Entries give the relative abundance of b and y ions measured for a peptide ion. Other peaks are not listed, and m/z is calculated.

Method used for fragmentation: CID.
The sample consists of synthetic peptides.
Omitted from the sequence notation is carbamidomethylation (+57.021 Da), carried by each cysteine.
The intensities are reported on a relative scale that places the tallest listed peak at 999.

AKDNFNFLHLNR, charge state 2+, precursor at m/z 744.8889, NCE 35
539.305/999 "y4"
645.323/898 "y10++"
709.370/636 "y11++"
913.500/500 "y7"
652.389/499 "y5"
402.246/453 "y3"
799.457/372 "y6"
1174.612/366 "y9"
1087.532/352 "b9"
950.473/350 "b8"
1060.569/302 "y8"
1289.639/266 "y10"
1200.616/218 "b10"
289.162/201 "y2"
587.809/199 "y9++"
690.321/159 "b6"
315.166/133 "b3"
576.278/110 "b5"
1314.659/98 "b11"
837.389/89 "b7"
429.209/70 "b4"
530.788/57 "y8++"
457.254/49 "y7++"
600.812/47 "b10++"
544.270/44 "b9++"
400.232/23 "y6++"
419.198/4 "b7++"

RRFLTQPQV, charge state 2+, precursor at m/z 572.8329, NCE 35
514.293/999 "b8++"
343.198/456 "y3"
401.738/205 "b6++"
802.468/180 "b6"
450.264/107 "b7++"
313.210/66 "b2"
988.557/38 "y8"
246.145/36 "y2"
460.278/30 "b3"
471.256/23 "y4"
674.410/21 "b5"
832.456/21 "y7"
685.388/8 "y6"
287.185/4 "b4++"
573.362/4 "b4"
1027.580/3 "b8"
899.521/2 "b7"

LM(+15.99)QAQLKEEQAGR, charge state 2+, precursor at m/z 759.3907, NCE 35
817.416/999 "y7"
689.321/859 "y6"
629.331/751 "y11++"
930.500/494 "y8"
560.279/466 "y5"
588.281/405 "b5"
1257.655/331 "y11"
701.365/319 "b6"
1129.596/310 "y10"
702.849/310 "y12++"
1058.559/289 "y9"
431.236/268 "y4"
643.824/234 "b11++"
1087.545/216 "b9"
958.503/211 "b8"
829.460/185 "b7"
565.302/183 "y10++"
460.222/153 "b4"
389.185/138 "b3"
415.234/122 "b7++"
1343.662/104 "b12"
303.178/101 "y3"
479.755/92 "b8++"
544.276/86 "b9++"
1286.641/67 "b11"
465.754/66 "y8++"
232.140/57 "y2"
608.306/54 "b10++"
345.164/40 "y6++"
261.127/31 "b2"
409.212/22 "y7++"
1215.604/18 "b10"

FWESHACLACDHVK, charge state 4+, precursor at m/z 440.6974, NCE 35
538.238/999 "y13+++"
538.559/999 "b13+++"
476.212/720 "y12+++"
433.197/389 "y11+++"
334.155/375 "b2"
421.713/190 "y7++"
537.247/185 "y9++"
658.298/174 "y5"
329.652/117 "y5++"
404.187/112 "y10+++"
334.821/112 "y8+++"
649.292/103 "y11++"
501.728/86 "y8++"
498.267/73 "y4"
344.148/73 "b5++"
358.500/69 "y9+++"
729.335/62 "y6"
147.113/60 "y1"
365.171/58 "y6++"
516.224/47 "b8++"
463.198/43 "b3"
383.240/43 "y3"
505.536/42 "b12+++"
631.758/41 "b10++"
379.666/40 "b6++"
551.742/36 "b9++"
192.124/32 "y3++"
246.181/32 "y2"
842.419/25 "y7"
243.783/19 "y6+++"
757.801/15 "b12++"
687.289/14 "b5"
713.814/13 "y12++"
550.230/13 "b4"
689.271/13 "b11++"
758.326/10 "b6"
220.104/8 "y5+++"
166.761/8 "y4+++"
918.356/3 "b7"
1031.440/3 "b8"
1102.477/2 "b9"
1002.450/2 "y8"
128.418/2 "y3+++"
1073.487/1 "y9"

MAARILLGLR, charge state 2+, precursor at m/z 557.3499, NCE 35
939.581/999 "b9"
684.477/871 "y6"
571.393/636 "y5"
769.475/585 "b7"
175.119/480 "y1"
826.497/453 "b8"
458.309/436 "y4"
911.615/415 "y8"
543.307/373 "b5"
656.391/346 "b6"
345.224/341 "y3"
430.223/302 "b4"
456.311/252 "y8++"
491.830/189 "y9++"
274.122/136 "b3"
203.085/113 "b2"
470.294/82 "b9++"
420.793/67 "y7++"
288.203/64 "y2"
385.241/32 "b7++"
840.578/25 "y7"
272.157/22 "b5++"
982.652/13 "y9"
286.200/10 "y5++"

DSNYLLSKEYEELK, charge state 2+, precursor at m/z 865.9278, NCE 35
1025.515/999 "y8"
1138.599/861 "y9"
808.414/855 "y13++"
1251.683/456 "y10"
810.388/340 "y6"
681.345/247 "y5"
938.483/246 "y7"
764.898/212 "y12++"
480.173/205 "b4"
1050.510/182 "b9"
1471.659/178 "b12"
707.877/168 "y11++"
593.257/157 "b5"
1342.616/119 "b11"
706.341/106 "b6"
518.282/83 "y4"
626.345/83 "y10++"
1584.743/79 "b13"
389.239/78 "y3"
793.373/77 "b7"
260.197/71 "y2"
671.812/69 "b11++"
1213.573/65 "b10"
317.109/61 "b3"
1414.746/45 "y11"
461.237/42 "b8++"
921.468/38 "b8"
736.333/36 "b12++"
513.261/18 "y8++"
569.803/15 "y9++"
607.290/15 "b10++"
469.745/12 "y7++"
1528.789/7 "y12"
525.759/5 "b9++"

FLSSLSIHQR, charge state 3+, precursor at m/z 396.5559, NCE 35
464.254/999 "y8++"
261.160/140 "b2"
520.796/62 "y9++"
420.738/31 "y7++"
377.222/17 "y6++"
348.192/10 "b3"
440.236/8 "y3"
320.680/7 "y5++"
303.178/6 "y2"
640.353/5 "y5"
553.320/2 "y4"
220.622/2 "y3++"
435.224/2 "b4"
277.164/2 "y4++"
635.340/1 "b6"
175.119/1 "y1"
753.437/1 "y6"
443.245/1 "b8++"

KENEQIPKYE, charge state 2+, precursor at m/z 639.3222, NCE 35
565.796/999 "b9++"
1149.542/746 "y9"
501.230/410 "b4"
575.275/384 "y9++"
389.211/343 "y6++"
839.426/274 "b7"
372.188/243 "b3"
906.457/161 "y7"
1130.584/149 "b9"
510.753/116 "y8++"
484.264/98 "b8++"
967.521/67 "b8"
742.373/66 "b6"
536.271/62 "y4"
258.145/58 "b2"
1020.500/44 "y8"
420.217/43 "b7++"
439.219/41 "y3"
453.732/37 "y7++"
325.181/34 "y5++"
649.356/31 "y5"
777.414/28 "y6"
311.124/27 "y2"
315.148/7 "b5++"

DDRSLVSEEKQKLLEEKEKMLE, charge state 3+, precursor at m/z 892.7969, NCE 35
821.444/999 "b14++"
950.487/669 "b16++"
764.902/651 "b13++"
708.360/584 "b12++"
1014.534/570 "b17++"
1031.464/526 "b9"
686.347/525 "b6"
1159.559/490 "b10"
1079.055/474 "b18++"
823.463/403 "y13++"
644.312/390 "b11++"
1148.587/344 "y9"
759.416/333 "y12++"
1261.671/303 "y10"
902.421/298 "b8"
1143.103/287 "b19++"
906.460/286 "y7"
777.417/280 "y6"
520.280/253 "y4"
1035.503/245 "y8"
649.323/225 "y5"
1208.623/221 "b20++"
773.379/202 "b7"
695.387/165 "y11++"
885.965/163 "b15++"
1287.618/158 "b11"
587.278/140 "b5"
1045.556/129 "y17++"
1145.614/119 "y19++"
631.339/112 "y10++"
387.162/99 "b3"
387.193/99 "b7++"
1265.165/77 "b21++"
516.236/76 "b9++"
1389.766/75 "y11"
392.185/57 "y3"
389.212/57 "y6++"
952.506/54 "y15++"
580.283/46 "b10++"
518.255/36 "y8++"
451.714/29 "b8++"
474.194/28 "b4"
1415.713/25 "b12"
261.145/24 "y2"
1223.665/22 "y20++"
1517.824/21 "y12"
325.165/12 "y5++"
1528.797/11 "b13"
1641.881/5 "b14"

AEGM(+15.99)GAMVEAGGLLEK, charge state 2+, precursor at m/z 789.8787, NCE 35
816.446/999 "y8"
1046.555/925 "y10"
915.515/836 "y9"
689.839/684 "y14++"
687.404/512 "y7"
1174.614/454 "y12"
616.366/407 "y6"
763.311/333 "b8"
963.391/196 "b10"
892.354/177 "b9"
664.243/166 "b7"
1117.592/155 "y11"
1190.518/155 "b13"
559.300/144 "y11++"
559.345/144 "y5"
1432.645/125 "b15"
389.239/109 "y3"
533.202/98 "b6"
661.328/97 "y13++"
405.144/93 "b4"
1303.602/93 "b14"
754.360/75 "y15++"
1020.412/72 "b11"
1378.671/63 "y14"
502.324/61 "y4"
276.155/57 "y2"
1077.434/34 "b12"
258.108/34 "b3"
462.165/24 "b5"
458.261/17 "y9++"
1321.649/12 "y13"
523.781/7 "y10++"

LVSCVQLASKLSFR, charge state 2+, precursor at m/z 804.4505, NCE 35
698.374/999 "y12++"
1049.610/528 "y9"
737.430/403 "y6"
921.552/349 "y8"
522.303/193 "y4"
409.219/172 "y3"
654.858/165 "y11++"
1148.679/159 "y10"
1395.741/145 "y12"
650.398/121 "y5"
1199.682/92 "b11"
808.468/89 "y7"
747.909/78 "y13++"
687.349/63 "b6"
871.471/52 "b8"
559.291/50 "b5"
1308.709/47 "y11"
460.222/40 "b4"
958.503/33 "b9"
574.843/32 "y10++"
525.309/27 "y9++"
1086.598/26 "b10"
1433.782/25 "b13"
322.187/24 "y2"
1286.714/19 "b12"
600.344/18 "b11++"
300.192/17 "b3"
717.395/13 "b13++"
461.279/7 "y8++"
1494.810/2 "y13"

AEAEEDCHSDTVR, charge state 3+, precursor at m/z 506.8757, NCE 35
659.770/999 "y11++"
495.209/185 "y8++"
201.087/174 "b2"
624.251/141 "y10++"
559.730/85 "y9++"
437.695/60 "y7++"
272.124/29 "b3"
724.291/26 "y12++"
401.167/19 "b4"
645.236/19 "b6"
471.667/13 "b8++"
357.680/11 "y6++"
577.294/10 "y5"
375.235/8 "y3"
530.209/6 "b5"
572.696/5 "b10++"
490.262/5 "y4"
714.353/4 "y6"
874.384/3 "y7"
175.119/3 "y1"
274.187/1 "y2"
672.754/1 "b12++"
1144.385/1 "b10"
805.267/1 "b7"
989.411/1 "y8"
1118.453/1 "y9"
289.151/1 "y5++"
942.326/1 "b8"
1245.432/1 "b11"